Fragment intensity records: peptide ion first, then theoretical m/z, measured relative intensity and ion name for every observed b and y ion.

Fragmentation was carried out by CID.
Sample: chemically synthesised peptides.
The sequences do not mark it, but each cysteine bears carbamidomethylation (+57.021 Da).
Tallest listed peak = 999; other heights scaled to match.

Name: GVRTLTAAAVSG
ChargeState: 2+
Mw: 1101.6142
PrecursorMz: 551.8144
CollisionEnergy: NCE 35
mz_values: [163.071,262.140,313.198,333.177,385.730,404.214,414.246,421.248,470.782,473.769,475.251,514.298,523.304,527.330,628.378,699.415,770.452,841.489,940.557]
intensity_values: [20,30,10,30,10,20,10,230,999,20,20,689,20,20,30,30,90,220,160]
annotation: ["y2","y3","b3","y4","b8++","y5","b4","b9++","b10++","y10++","y6","b11++","y11++","b5","b6","b7","b8","b9","b10"]

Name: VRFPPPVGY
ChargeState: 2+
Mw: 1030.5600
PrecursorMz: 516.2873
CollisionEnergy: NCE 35
mz_values: [182.081,239.103,256.177,299.179,338.171,347.705,397.240,403.245,425.750,435.224,466.753,500.298,532.277,597.351,629.329,776.398,793.472,850.493,932.499]
intensity_values: [70,260,40,20,20,70,80,70,230,30,999,80,80,30,60,50,430,140,20]
annotation: ["y1","y2","b2","b5++","y3","b6++","b7++","b3","b8++","y4","y8++","b4","y5","b5","y6","y7","b7","b8","y8"]

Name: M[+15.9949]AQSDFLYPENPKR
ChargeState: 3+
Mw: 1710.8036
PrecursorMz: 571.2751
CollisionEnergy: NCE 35
mz_values: [219.080,347.138,370.706,400.267,434.170,452.238,508.780,514.310,549.197,582.314,639.828,643.352,683.344,696.266,740.405,747.373,782.891,809.350,903.468,972.413]
intensity_values: [92,123,692,46,31,430,169,77,46,138,108,46,553,61,615,999,246,184,77,77]
annotation: ["b2","b3","y6++","y3","b4","y7++","y8++","y4","b5","y9++","y10++","y5","y11++","b6","y6","y12++","y13++","b7","y7","b8"]

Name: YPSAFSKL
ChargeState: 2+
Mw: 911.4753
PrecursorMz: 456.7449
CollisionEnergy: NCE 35
mz_values: [132.102,260.197,261.123,326.687,347.229,348.155,375.213,391.198,419.193,494.297,565.334,566.261,652.366,653.293,749.419,781.388]
intensity_values: [30,70,440,220,60,80,999,370,100,180,110,70,689,330,250,250]
annotation: ["y1","y2","b2","y6++","y3","b3","y7++","b7++","b4","y4","y5","b5","y6","b6","y7","b7"]

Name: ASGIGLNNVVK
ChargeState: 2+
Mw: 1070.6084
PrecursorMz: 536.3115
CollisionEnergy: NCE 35
mz_values: [216.098,246.181,329.182,345.250,386.203,428.766,457.277,459.293,499.287,500.793,573.336,613.330,686.420,727.373,743.441,826.442,856.525,913.547,925.510]
intensity_values: [30,40,140,10,40,80,150,50,80,80,170,10,150,20,999,50,30,80,90]
annotation: ["b3","y2","b4","y3","b5","y8++","y9++","y4","b6","y10++","y5","b7","y6","b8","y7","b9","y8","y9","b10"]

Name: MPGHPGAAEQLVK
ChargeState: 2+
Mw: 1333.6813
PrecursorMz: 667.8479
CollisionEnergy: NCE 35
mz_values: [423.181,456.761,487.324,488.719,520.234,525.291,545.261,553.801,594.795,602.328,815.462,848.372,912.515,1089.515,1106.595,1188.583]
intensity_values: [342,29,57,29,29,114,86,257,57,143,57,29,999,29,57,86]
annotation: ["b4","y9++","y4","b10++","b5","y10++","b11++","y11++","b12++","y12++","y8","b9","y9","b11","y11","b12"]

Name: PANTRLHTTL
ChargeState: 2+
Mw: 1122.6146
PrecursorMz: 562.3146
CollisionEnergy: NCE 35
mz_values: [233.150,334.197,395.720,446.243,471.256,478.270,496.767,513.788,540.289,584.340,653.373,740.441,790.432,841.489,891.480,955.532]
intensity_values: [105,105,315,841,263,263,999,210,473,53,421,105,999,105,105,210]
annotation: ["y2","y3","b7++","b8++","y4","y8++","b9++","y9++","b5","y5","b6","y6","b7","y7","b8","y8"]